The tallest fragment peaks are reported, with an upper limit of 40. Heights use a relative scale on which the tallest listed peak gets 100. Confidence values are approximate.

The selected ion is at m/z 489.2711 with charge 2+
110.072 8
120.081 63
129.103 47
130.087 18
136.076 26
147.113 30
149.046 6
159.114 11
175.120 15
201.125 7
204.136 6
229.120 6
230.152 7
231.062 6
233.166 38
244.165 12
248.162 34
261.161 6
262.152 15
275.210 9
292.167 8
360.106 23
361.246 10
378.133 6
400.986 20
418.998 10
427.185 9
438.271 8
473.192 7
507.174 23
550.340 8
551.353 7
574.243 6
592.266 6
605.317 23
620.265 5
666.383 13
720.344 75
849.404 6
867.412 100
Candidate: (-17.03)-QSLDIYKK
Match confidence: 99%
Mods: cyclisation to pyroglutamate on the N-terminus
Formula: C45H72N10O14
Theoretical neutral mass: 976.5229 Da
Intensity explained: 23%
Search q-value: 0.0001
From protein: Mitochondrial translation factor 2 (MTF2, P10849)
Residues: 238-245
Observed mass: 976.528 Da
Order not fixed by the main ion series: Q1-L3
Annotated peaks: 129.103 -> y1-H2O | 130.087 -> y1-NH3 | 136.076 -> imm. Y | 147.113 -> y1 | 275.210 -> y2 | 427.185 -> b4 | 438.271 -> y3 | 551.353 -> y4 | 666.383 -> y5

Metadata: This sample is of Saccharomyces cerevisiae origin. Recorded for this sample: material: mitochondria; genotype: fmp40 deletion; method: Orbitrap Exploris 480, DDA positive mode. Cleaved with trypsin. Spectra were acquired by HCD fragmentation.